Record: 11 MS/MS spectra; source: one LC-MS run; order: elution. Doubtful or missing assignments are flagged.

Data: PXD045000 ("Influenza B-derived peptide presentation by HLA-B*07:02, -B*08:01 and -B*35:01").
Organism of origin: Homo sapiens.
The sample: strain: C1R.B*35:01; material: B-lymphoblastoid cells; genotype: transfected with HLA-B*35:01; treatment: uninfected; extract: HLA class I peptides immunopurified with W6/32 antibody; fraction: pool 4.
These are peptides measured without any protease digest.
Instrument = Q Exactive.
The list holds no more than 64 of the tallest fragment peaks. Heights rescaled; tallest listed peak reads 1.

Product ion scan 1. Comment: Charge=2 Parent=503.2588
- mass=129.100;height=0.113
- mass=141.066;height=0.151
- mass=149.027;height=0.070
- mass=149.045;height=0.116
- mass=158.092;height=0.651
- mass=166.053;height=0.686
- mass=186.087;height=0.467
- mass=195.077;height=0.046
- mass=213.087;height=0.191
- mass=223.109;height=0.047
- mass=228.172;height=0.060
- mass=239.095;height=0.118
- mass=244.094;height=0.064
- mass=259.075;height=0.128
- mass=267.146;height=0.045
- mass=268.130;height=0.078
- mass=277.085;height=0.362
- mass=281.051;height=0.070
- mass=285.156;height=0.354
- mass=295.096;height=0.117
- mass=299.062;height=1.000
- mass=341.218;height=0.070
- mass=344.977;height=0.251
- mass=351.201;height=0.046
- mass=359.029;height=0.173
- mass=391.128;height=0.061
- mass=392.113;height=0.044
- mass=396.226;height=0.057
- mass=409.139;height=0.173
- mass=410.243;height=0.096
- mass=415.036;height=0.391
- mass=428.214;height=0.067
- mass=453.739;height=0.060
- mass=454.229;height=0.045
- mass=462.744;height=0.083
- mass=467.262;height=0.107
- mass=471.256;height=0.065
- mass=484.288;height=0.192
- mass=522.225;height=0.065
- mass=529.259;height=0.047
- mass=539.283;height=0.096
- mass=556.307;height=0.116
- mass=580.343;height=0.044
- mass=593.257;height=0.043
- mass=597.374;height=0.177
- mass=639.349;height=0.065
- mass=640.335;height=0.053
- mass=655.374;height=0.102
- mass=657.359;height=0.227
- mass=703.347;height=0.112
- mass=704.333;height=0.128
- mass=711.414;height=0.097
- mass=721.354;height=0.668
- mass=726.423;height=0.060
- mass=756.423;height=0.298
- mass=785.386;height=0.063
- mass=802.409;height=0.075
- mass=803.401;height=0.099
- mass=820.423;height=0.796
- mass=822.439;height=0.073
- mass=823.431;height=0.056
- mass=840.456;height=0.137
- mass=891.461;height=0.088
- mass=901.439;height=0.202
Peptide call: NAVKALNEM[Oxidation]
Certainty: very strong
Elemental formula: C41H72N12O15S; Intensity explained: 62%; Cleavages seen: 8 of 8
Peaks accounted for: y_1 at 166.05 | y_2 at 295.10 | y_3 at 409.14 | y_4 at 522.23 | y_5 at 593.26 | y_6 at 721.35 | y_7 at 820.42 | y_8 at 891.46 | b_2 at 186.09 | b_3 at 285.16 | b_5 at 484.29 | b_6 at 597.37 | b_7 at 711.41 | b_8 at 840.46 | y_2-H2O at 277.09 | y_3-H2O at 391.13 | y_3-NH3 at 392.11 | y_5-CH4SO at 529.26 | y_6-CH4SO at 657.36 | y_6-H2O at 703.35 | y_6-NH3 at 704.33 | y_7-CH4SO at 756.42 | y_7-H2O at 802.41 | y_7-NH3 at 803.40 | b_3-H2O at 267.15 | b_3-NH3 at 268.13 | b_4-NH3 at 396.23 | b_5-NH3 at 467.26 | b_6-NH3 at 580.34 | b_8-NH3 at 823.43 | a_2 at 158.09 | p-CH4SO(2+) at 471.26 | internal VK at 228.17 | internal NE at 244.09 | internal ALNE at 428.21

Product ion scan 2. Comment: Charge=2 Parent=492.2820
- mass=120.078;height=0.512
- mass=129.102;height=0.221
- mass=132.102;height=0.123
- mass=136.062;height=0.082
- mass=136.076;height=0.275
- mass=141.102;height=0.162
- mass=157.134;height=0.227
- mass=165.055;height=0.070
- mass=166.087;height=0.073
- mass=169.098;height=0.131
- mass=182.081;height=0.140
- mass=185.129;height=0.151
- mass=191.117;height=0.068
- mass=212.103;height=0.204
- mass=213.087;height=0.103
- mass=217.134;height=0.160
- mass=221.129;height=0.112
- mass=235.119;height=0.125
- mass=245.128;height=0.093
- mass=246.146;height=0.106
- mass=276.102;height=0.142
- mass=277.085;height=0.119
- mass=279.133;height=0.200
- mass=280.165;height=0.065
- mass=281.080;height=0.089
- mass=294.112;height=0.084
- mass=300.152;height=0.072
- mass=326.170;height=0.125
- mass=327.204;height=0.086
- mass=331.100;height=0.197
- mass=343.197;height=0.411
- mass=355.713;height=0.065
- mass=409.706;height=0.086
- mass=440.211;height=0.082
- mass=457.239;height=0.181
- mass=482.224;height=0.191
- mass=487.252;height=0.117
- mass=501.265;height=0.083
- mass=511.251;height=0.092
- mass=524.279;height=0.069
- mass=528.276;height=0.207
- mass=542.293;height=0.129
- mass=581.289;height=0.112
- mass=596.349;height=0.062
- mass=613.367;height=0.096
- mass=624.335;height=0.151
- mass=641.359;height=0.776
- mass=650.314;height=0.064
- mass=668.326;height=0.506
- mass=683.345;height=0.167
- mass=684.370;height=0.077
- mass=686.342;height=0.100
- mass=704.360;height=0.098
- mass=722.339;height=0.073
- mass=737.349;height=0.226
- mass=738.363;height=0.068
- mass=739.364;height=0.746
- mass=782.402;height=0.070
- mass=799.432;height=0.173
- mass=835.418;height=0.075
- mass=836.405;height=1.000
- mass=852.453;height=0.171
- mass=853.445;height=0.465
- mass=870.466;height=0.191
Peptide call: LADKNVPNL
Certainty: very strong
Elemental formula: C43H74N12O14; Intensity explained: 32%; Cleavages seen: 7 of 8
Peaks accounted for: y_1 at 132.10 | y_2 at 246.15 | y_3 at 343.20 | y_7 at 799.43 | y_8 at 870.47 | b_2 at 185.13 | b_3 at 300.15 | b_5 at 542.29 | b_6 at 641.36 | b_8 at 852.45 | y_3-NH3 at 326.17 | y_7-NH3 at 782.40 | y_8-NH3 at 853.45 | b_5-H2O at 524.28 | b_6-NH3 at 624.34 | a_2 at 157.13 | a_6 at 613.37 | internal DKNV at 457.24

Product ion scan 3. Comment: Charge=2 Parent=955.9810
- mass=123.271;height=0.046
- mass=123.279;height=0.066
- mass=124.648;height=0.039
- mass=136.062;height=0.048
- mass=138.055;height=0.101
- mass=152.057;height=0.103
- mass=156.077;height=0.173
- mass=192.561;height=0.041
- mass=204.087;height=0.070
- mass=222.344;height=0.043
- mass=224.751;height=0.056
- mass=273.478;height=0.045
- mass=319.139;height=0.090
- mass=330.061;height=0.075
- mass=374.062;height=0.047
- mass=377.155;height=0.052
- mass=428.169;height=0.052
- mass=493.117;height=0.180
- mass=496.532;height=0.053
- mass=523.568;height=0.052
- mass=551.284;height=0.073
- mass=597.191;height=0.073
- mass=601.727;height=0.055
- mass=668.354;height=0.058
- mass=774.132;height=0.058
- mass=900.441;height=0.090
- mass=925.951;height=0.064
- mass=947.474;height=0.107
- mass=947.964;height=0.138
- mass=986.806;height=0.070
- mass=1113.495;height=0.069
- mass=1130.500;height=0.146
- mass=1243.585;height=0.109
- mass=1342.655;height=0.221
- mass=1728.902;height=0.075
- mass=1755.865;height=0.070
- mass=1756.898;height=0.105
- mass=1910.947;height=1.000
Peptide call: LPDGSVVINARNQNNYH
Certainty: strong
Elemental formula: C81H127N27O27; Intensity explained: 48%; Cleavages seen: 5 of 16
Peaks accounted for: y_1 at 156.08 | y_2 at 319.14 | y_9 at 1130.50 | y_10 at 1243.59 | y_11 at 1342.66 | b_7 at 668.35 | b_16 at 1755.87 | b_6-H2O at 551.28 | p at 1910.95

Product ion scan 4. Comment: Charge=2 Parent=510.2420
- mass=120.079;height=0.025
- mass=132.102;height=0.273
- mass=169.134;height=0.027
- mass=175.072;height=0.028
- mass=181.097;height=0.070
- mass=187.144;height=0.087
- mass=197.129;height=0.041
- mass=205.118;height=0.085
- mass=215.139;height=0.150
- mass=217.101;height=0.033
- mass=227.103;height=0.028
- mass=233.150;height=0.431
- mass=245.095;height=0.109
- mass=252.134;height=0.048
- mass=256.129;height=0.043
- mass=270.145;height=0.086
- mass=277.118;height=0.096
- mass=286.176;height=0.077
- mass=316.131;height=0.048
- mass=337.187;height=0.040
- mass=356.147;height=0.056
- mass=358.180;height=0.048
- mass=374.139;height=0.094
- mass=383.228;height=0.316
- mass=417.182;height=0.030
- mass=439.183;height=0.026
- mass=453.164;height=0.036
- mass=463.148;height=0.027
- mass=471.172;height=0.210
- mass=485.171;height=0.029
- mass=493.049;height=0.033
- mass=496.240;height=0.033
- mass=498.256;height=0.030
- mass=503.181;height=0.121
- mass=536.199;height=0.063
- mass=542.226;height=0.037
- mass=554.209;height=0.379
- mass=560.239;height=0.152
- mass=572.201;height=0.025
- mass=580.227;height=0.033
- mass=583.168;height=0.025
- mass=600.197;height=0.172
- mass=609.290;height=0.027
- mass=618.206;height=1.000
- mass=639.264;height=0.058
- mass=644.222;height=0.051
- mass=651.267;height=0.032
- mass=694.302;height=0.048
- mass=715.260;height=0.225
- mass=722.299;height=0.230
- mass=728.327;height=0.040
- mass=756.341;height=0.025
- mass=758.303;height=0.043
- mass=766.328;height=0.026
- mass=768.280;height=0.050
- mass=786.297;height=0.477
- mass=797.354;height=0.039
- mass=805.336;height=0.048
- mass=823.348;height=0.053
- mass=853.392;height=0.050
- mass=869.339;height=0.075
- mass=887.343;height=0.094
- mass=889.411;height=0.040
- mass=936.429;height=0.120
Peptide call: M[Oxidation]PISDPASSV
Certainty: strong
Elemental formula: C42H70N10O17S; Intensity explained: 10%; Cleavages seen: 5 of 9
Peaks accounted for: y_2 at 205.12 | b_2 at 245.10 | b_3 at 358.18 | b_5 at 560.24 | b_7 at 728.33 | b_2-CH4SO at 181.10 | b_5-CH4SO at 496.24 | b_5-H2O at 542.23 | b_8-H2O at 797.35 | a_2 at 217.10
Likely co-fragmented peptide: M[Oxidation]PEEDPATL [z=2] - y_1 at 132.10 | y_2 at 233.15 | b_3 at 374.14 | b_4 at 503.18 | b_5 at 618.21 | b_6 at 715.26 | b_7 at 786.30 | b_8 at 887.34

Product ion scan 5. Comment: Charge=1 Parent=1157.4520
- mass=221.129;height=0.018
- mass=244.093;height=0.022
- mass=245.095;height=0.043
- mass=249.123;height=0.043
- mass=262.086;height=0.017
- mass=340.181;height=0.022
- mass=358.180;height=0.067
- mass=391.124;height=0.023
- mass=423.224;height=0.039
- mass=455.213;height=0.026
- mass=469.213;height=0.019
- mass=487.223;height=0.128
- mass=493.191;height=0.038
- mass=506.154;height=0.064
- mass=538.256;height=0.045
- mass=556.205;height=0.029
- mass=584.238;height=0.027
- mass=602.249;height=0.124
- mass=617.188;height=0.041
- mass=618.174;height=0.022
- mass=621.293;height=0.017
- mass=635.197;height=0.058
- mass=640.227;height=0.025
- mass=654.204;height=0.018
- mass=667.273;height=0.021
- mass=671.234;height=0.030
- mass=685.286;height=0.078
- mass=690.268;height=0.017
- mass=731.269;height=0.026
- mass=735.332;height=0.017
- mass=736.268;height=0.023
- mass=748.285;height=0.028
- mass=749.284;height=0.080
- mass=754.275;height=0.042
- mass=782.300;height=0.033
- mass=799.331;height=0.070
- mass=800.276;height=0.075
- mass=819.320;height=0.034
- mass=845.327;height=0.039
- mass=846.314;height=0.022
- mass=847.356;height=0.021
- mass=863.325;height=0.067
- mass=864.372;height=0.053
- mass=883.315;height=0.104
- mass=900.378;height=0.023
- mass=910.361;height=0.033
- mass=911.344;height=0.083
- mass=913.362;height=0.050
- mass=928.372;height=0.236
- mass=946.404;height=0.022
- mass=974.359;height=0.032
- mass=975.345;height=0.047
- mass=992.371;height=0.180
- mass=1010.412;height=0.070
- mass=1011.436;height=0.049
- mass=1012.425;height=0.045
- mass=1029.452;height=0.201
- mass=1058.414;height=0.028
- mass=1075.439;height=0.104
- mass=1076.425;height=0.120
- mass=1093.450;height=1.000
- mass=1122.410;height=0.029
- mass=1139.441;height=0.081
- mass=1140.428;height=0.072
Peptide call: M[Oxidation]PEDYPDQF
Certainty: strong
Elemental formula: C51H68N10O19S; Intensity explained: 46%; Cleavages seen: 4 of 8
Peaks accounted for: y_7 at 913.36 | y_8 at 1010.41 | b_2 at 245.10 | b_6 at 749.28 | b_8 at 992.37 | b_6-CH4SO at 685.29 | b_6-H2O at 731.27 | b_8-CH4SO at 928.37 | b_8-H2O at 974.36 | b_8-NH3 at 975.35 | p-CH4SO at 1093.45 | p-H2O at 1139.44 | p-NH3 at 1140.43

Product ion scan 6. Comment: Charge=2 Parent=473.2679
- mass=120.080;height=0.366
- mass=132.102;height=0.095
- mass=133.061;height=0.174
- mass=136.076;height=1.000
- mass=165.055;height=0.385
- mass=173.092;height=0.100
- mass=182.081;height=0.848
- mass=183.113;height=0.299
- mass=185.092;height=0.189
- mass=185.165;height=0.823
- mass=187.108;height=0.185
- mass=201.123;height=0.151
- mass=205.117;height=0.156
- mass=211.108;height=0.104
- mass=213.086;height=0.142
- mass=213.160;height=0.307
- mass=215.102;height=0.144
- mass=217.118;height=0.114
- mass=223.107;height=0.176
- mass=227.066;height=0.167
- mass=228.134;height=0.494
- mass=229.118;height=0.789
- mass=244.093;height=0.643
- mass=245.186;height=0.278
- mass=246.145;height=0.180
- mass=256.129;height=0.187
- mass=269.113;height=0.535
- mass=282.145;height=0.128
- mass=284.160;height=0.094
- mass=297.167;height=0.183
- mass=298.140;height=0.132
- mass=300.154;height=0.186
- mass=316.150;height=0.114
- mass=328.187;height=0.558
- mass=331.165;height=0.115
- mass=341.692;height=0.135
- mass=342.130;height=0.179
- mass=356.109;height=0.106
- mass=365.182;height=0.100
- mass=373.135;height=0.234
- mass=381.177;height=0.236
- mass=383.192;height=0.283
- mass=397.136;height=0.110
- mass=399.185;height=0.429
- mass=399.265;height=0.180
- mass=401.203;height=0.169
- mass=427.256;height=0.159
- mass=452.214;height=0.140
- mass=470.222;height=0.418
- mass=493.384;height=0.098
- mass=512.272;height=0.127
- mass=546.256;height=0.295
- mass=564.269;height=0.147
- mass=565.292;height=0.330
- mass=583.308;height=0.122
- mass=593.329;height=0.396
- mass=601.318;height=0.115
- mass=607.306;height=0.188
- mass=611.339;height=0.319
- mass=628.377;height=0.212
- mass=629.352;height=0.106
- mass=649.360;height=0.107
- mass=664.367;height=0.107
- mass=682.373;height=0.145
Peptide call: LVDVTTAQV
Certainty: strong
Elemental formula: C41H72N10O15; Intensity explained: 28%; Cleavages seen: 5 of 8
Peaks accounted for: y_2 at 246.15 | b_2 at 213.16 | b_3 at 328.19 | b_4 at 427.26 | b_6 at 629.35 | y_2-H2O at 228.13 | y_2-NH3 at 229.12 | y_3-NH3 at 300.15 | y_4-NH3 at 401.20 | y_6-NH3 at 601.32 | b_6-H2O at 611.34 | b_7-H2O at 682.37 | a_2 at 185.17 | internal DVT-H2O at 298.14 | internal DVT at 316.15

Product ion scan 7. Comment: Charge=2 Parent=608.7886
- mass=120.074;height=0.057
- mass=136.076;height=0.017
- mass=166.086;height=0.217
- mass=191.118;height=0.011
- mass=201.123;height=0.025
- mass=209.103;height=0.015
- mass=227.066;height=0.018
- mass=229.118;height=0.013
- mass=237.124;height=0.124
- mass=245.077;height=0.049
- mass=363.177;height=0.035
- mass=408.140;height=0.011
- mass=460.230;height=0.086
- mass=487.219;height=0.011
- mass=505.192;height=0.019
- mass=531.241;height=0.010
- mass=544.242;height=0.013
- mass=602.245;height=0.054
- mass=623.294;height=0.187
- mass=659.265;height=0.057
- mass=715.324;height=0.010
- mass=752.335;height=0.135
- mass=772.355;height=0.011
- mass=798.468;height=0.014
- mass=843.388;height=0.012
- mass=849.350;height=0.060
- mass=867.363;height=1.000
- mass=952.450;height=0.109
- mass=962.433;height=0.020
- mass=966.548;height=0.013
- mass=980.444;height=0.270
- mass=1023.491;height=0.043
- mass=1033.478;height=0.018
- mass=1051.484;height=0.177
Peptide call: HAGPPYEDIAF
Certainty: very strong
Elemental formula: C57H77N13O17; Intensity explained: 93%; Cleavages seen: 8 of 10
Peaks accounted for: y_1 at 166.09 | y_2 at 237.12 | b_2 at 209.10 | b_4 at 363.18 | b_5 at 460.23 | b_6 at 623.29 | b_7 at 752.34 | b_8 at 867.36 | b_9 at 980.44 | b_10 at 1051.48 | b_8-H2O at 849.35 | b_9-H2O at 962.43 | b_10-H2O at 1033.48 | a_9 at 952.45 | a_10 at 1023.49 | internal DI-CO at 201.12 | internal ED-H2O at 227.07 | internal DI at 229.12 | internal ED at 245.08 | internal YED at 408.14 | internal PPYE at 487.22 | internal PYED at 505.19 | internal PPYED at 602.25 | immonium Y at 136.08

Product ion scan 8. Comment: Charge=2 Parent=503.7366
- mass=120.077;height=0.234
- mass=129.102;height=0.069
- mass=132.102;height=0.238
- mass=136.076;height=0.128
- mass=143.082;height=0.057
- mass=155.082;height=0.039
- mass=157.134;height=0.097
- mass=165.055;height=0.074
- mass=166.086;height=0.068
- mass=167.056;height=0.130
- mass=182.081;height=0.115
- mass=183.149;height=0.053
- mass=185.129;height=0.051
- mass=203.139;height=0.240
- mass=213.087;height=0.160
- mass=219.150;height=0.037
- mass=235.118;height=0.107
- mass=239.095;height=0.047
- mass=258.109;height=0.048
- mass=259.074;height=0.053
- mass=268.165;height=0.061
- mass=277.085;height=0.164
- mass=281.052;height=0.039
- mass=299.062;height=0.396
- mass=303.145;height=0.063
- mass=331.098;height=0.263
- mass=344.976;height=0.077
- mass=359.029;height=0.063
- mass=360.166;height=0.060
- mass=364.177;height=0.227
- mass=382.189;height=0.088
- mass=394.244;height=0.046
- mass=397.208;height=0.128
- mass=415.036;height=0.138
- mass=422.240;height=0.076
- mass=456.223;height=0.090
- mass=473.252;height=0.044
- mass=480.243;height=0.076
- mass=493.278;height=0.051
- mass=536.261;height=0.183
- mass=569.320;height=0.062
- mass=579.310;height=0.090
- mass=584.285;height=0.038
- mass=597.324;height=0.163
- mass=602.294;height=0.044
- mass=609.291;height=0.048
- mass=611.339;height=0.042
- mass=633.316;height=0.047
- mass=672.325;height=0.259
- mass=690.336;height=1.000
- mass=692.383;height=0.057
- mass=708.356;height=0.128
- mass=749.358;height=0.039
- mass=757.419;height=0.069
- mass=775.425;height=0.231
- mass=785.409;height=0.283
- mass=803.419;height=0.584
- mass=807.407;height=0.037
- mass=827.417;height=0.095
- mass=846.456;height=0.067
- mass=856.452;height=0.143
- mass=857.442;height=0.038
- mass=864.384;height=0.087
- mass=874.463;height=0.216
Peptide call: AADFEIGHF
Certainty: strong
Elemental formula: C47H63N11O14; Intensity explained: 7%; Cleavages seen: 7 of 8
Peaks accounted for: y_1 at 166.09 | y_2 at 303.15 | y_3 at 360.17 | y_4 at 473.25 | y_5 at 602.29 | y_6 at 749.36 | y_7 at 864.38 | b_2 at 143.08 | b_3 at 258.11 | y_5-H2O at 584.29
Likely co-fragmented peptide: HPFPGPGLAI [z=2] - y_1 at 132.10 | y_2 at 203.14 | b_2 at 235.12 | b_3 at 382.19 | b_5 at 536.26 | b_6 at 633.32 | b_7 at 690.34 | b_8 at 803.42 | b_9 at 874.46

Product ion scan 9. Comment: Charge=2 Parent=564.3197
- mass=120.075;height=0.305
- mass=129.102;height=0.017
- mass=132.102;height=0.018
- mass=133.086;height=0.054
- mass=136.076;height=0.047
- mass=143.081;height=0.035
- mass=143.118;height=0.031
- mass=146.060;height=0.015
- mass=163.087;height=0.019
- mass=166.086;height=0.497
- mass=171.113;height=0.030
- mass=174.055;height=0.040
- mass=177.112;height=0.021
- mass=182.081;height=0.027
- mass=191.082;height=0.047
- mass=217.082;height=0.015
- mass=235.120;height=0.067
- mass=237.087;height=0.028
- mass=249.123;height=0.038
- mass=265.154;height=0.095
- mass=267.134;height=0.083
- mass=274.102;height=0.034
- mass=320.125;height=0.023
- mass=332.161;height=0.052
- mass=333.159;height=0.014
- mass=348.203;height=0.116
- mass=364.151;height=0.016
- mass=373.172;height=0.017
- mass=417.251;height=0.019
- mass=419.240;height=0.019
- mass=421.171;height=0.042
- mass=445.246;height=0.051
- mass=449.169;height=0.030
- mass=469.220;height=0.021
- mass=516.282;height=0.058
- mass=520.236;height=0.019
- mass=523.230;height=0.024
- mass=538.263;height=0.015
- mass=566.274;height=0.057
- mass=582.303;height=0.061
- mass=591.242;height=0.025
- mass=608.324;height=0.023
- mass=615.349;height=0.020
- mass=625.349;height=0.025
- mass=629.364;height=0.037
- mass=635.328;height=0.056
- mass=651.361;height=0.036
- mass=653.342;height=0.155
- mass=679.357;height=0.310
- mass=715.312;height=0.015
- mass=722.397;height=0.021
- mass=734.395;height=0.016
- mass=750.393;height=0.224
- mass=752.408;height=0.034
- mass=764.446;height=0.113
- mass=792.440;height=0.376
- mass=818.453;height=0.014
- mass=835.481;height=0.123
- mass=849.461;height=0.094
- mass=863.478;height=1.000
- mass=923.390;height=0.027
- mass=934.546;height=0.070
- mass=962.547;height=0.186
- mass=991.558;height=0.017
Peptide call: LPHPYAIAVF
Certainty: strong
Elemental formula: C57H82N12O12; Intensity explained: 65%; Cleavages seen: 6 of 9
Peaks accounted for: y_1 at 166.09 | y_2 at 265.15 | b_3 at 348.20 | b_5 at 608.32 | b_6 at 679.36 | b_7 at 792.44 | b_8 at 863.48 | b_9 at 962.55 | a_6 at 651.36 | a_7 at 764.45 | a_8 at 835.48 | a_9 at 934.55 | internal AV-CO at 143.12 | internal AV at 171.11 | internal PH at 235.12 | internal PYA at 332.16 | internal PYAI at 445.25 | internal HPYA at 469.22 | internal PYAIA at 516.28 | internal PHPYA at 566.27 | internal PYAIAV at 615.35 | immonium Y at 136.08

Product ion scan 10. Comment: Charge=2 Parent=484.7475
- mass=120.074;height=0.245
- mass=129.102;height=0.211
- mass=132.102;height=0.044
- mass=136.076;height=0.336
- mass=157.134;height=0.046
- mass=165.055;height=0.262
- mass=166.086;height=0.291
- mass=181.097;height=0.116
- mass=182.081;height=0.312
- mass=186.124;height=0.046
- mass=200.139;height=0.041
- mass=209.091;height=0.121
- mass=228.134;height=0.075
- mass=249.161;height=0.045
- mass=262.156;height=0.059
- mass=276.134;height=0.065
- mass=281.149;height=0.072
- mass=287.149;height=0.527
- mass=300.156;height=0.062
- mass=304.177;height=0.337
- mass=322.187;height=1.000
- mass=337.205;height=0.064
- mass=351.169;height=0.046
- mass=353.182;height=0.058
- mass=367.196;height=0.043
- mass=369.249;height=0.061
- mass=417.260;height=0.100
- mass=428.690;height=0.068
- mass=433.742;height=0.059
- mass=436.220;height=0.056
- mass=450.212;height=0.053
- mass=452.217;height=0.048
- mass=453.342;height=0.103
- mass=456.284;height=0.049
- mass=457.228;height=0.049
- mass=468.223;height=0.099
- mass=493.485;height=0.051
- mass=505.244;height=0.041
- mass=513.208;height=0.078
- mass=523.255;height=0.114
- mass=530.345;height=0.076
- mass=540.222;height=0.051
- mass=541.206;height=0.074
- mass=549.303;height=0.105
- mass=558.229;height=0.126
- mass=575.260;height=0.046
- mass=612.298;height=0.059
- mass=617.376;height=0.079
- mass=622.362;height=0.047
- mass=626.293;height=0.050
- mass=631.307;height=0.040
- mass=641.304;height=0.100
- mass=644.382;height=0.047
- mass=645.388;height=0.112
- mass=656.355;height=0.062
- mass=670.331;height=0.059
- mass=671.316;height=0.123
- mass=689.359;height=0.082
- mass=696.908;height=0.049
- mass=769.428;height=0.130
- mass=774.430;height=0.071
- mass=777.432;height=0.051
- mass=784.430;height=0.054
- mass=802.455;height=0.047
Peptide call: none found

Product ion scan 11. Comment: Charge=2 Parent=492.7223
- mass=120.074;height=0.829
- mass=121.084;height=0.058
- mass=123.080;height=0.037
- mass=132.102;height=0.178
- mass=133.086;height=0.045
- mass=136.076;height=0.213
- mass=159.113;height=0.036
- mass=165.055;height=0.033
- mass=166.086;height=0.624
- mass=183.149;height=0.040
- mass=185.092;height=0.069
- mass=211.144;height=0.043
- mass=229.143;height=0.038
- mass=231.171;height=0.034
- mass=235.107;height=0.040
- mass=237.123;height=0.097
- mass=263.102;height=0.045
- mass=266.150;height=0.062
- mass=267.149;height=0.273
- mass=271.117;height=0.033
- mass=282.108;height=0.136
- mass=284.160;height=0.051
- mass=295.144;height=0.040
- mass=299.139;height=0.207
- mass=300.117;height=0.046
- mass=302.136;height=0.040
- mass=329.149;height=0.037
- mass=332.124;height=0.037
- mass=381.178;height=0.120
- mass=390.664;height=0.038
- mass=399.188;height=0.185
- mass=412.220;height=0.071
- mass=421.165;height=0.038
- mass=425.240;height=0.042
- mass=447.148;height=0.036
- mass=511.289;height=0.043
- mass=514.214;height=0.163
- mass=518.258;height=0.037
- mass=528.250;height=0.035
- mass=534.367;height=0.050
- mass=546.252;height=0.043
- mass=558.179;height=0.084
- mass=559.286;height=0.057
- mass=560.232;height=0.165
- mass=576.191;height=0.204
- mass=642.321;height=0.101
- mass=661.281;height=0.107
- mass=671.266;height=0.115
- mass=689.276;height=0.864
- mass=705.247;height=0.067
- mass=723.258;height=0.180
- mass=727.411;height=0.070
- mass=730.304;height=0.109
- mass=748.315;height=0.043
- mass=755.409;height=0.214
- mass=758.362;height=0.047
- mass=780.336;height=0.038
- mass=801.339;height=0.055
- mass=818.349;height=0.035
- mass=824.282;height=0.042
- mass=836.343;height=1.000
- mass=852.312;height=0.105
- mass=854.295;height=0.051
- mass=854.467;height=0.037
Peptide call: DPSVDFSAF
Certainty: very strong
Elemental formula: C45H61N9O16; Intensity explained: 24%; Cleavages seen: 6 of 8
Peaks accounted for: y_1 at 166.09 | y_2 at 237.12 | b_3 at 300.12 | b_4 at 399.19 | b_5 at 514.21 | b_6 at 661.28 | b_7 at 748.32 | b_3-H2O at 282.11 | b_4-H2O at 381.18 | b_7-H2O at 730.30 | b_8-H2O at 801.34 | a_2 at 185.09 | internal PSV-H2O at 266.15 | internal PSV at 284.16 | internal SVD at 302.14 | internal PSVDF at 546.25